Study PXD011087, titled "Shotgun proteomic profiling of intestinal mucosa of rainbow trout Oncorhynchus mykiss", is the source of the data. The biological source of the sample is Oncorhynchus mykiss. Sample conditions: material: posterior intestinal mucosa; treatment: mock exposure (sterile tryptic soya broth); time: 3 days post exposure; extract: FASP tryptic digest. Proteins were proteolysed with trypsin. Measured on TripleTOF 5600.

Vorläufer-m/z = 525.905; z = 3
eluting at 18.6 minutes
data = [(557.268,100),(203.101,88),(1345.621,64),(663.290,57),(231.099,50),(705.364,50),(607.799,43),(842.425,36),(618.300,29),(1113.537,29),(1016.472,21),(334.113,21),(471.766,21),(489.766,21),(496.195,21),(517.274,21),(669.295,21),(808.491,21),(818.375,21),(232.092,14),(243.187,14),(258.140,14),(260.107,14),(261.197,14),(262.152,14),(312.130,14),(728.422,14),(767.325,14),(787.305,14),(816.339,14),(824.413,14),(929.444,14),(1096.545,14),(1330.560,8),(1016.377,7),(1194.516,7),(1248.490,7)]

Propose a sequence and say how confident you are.
- TEMTPSSHSTPASSR - 0.99

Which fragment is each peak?
203.10 = a2, 231.10 = b2, 262.15 = y2, 312.13 = internal SSH, 517.27 = y5, 557.27 = y11 2+, 607.80 = y12 2+, 705.36 = y7, 824.41 = y8-H2O, 842.43 = y8, 929.44 = y9, 1016.47 = y10, 1113.54 = y11, 1345.62 = y13